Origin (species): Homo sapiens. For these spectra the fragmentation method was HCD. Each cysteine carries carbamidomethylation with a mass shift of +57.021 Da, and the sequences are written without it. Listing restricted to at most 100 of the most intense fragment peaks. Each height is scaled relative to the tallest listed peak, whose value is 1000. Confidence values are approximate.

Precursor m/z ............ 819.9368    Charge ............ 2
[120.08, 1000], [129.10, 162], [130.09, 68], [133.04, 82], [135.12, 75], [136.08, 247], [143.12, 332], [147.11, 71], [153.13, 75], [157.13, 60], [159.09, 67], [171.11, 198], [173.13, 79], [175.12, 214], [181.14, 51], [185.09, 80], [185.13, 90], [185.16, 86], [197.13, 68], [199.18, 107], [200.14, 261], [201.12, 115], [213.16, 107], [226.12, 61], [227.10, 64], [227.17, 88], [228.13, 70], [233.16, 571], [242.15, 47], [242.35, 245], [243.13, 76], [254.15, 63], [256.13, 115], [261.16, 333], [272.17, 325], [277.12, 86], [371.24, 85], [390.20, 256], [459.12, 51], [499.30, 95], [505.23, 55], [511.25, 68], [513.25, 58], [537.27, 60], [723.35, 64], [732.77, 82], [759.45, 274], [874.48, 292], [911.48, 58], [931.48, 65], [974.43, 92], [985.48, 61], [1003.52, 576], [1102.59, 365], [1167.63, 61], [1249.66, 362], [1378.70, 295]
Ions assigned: Imm-F = 120.08, y8 = 1003.52, a2 = 233.16, y9 = 1102.59, y10 = 1249.66, b2 = 261.16, y2 = 272.17, y11 = 1378.70, y7 = 874.48, y6 = 759.45, internal-QV-CO = 200.14, b3 = 390.20, y1 = 175.12, y4 = 499.30, internal-EF = 277.12, y3 = 371.24, internal-LE = 243.13, internal-QV = 228.13, internal-VP = 197.13, b4 = 537.27, internal-IQ = 242.15
Match: FLEFVEDFIQVPR
Posterior probability: 99%
Other contenders: n/a
Mods: none
Calculated monoisotopic mass: 1637.8453 Da
Share of listed intensity explained: 62%
Source protein: RNA-binding protein FXR1 (FXR1, P51114)
Protein positions: 278-290
Measured neutral mass: 1637.859 Da
Residues whose order the peaks leave open: F1-L2, F8-I9